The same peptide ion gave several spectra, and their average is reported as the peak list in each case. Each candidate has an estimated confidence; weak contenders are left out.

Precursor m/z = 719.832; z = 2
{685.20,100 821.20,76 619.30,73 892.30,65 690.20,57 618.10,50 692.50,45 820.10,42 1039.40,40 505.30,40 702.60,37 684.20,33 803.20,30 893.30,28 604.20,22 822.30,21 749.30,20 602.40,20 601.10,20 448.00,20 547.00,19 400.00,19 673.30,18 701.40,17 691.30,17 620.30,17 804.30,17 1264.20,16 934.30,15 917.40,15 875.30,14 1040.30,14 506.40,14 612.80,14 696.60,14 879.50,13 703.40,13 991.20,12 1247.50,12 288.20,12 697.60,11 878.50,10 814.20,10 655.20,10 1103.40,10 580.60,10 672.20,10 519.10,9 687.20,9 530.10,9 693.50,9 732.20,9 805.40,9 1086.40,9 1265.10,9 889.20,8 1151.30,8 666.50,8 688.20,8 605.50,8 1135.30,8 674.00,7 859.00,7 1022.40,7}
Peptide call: DVNAFAMANGC(+57.02)IR
Confidence: 99%
Runners-up: -
Calculated monoisotopic mass: 1437.6493 Da
Bond coverage: 9 of 12
Species: Escherichia coli
Order not fixed by the main ion series: D1-V2, N3-A4, I12-R13
What each peak is: y2 (288.20); y3 (448.00); y4 (505.30); y5 (619.30); y6 (690.20); y7 (821.20); y8 (892.30); y9 (1039.40); y11 2+ (612.80); b4 (400.00); b5 (547.00); b6 (618.10); b7 (749.30); b8 (820.10); b9 (934.30); b10 (991.20); b11 (1151.30); y8-NH3 (875.30); y9-NH3 (1022.40); b5-NH3 (530.10); b7-NH3 (732.20); a5 (519.10); b6-NH3 or y5-H2O (601.10); y4 isotope (506.40); y5 isotope (620.30); y6 isotope (691.30); y7 isotope (822.30); y8 isotope (893.30); y9 isotope (1040.30)

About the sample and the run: The sample is from Escherichia coli. The method of fragmentation was CID. MS2 resolution: low (0.5 m/z tolerance).